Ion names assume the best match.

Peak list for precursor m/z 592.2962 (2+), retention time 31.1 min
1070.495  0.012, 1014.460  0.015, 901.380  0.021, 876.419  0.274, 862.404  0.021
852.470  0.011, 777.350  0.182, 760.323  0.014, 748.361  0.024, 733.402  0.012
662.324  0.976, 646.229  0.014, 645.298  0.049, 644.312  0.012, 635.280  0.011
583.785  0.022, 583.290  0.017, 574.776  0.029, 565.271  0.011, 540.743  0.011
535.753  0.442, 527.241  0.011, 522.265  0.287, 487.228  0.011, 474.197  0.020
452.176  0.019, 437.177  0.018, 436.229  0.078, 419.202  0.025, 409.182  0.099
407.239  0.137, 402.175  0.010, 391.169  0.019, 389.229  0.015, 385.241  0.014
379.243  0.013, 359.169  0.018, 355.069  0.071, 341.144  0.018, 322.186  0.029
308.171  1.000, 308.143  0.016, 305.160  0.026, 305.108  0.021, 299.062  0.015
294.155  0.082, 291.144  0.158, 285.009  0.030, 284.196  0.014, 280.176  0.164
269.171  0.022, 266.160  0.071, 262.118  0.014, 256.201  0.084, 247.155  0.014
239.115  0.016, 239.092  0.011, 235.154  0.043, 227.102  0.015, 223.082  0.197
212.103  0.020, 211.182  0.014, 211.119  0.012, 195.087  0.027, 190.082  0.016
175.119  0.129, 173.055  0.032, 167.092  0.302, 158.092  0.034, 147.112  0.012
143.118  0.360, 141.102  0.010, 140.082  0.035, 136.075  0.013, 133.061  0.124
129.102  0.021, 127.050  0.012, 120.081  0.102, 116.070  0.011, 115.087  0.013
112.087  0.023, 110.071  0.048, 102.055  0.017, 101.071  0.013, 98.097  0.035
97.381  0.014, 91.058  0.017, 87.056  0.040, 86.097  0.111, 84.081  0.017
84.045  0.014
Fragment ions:
175.12 y1 +R
322.19 y2 +F
436.23 y3 +N
565.27 y4 +E
662.32 y5 +P
777.35 y6 +D
876.42 y7 +V
1070.50 y8 +H[+57.0215]
535.75 y8++
308.17 b2 +LH[+57.0215]
407.24 b3 +V
522.27 b4 +D
748.36 b6 +PE
862.40 b7 +N
158.09 y1-NH3
305.16 y2-NH3
419.20 y3-NH3
644.31 y5-H2O
645.30 y5-NH3
760.32 y6-NH3
527.24 y8-NH3++
389.23 b3-H2O
280.18 a2
379.24 a3
583.29 parent-H2O++
583.79 parent-NH3++
227.10 PE internal
262.12 NF internal
266.16 H[+57.0215]V-CO internal
294.16 H[+57.0215]V internal
341.14 PEN internal
409.18 H[+57.0215]VD internal
84.05 Imm-E-H2O
86.10 Imm-L/I
87.06 Imm-N
102.06 Imm-E
110.07 Imm-H
112.09 Imm-R-NH3
120.08 Imm-F
Putative peptide: LH[+57.0215]VDPENFR [90%]
Modified residues: carbamidomethylation on H2 | Molecular formula: C52H78N16O16 | Monoisotopic mass: 1182.5782 Da | Precursor mass error: -0.3 ppm | Backbone bonds with an ion: 8 of 8 | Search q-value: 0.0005 | Residues whose order the peaks leave open: none

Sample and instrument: Recorded for this sample: material: lung. Digestion of the proteins employed trypsin. Fragmentation by HCD.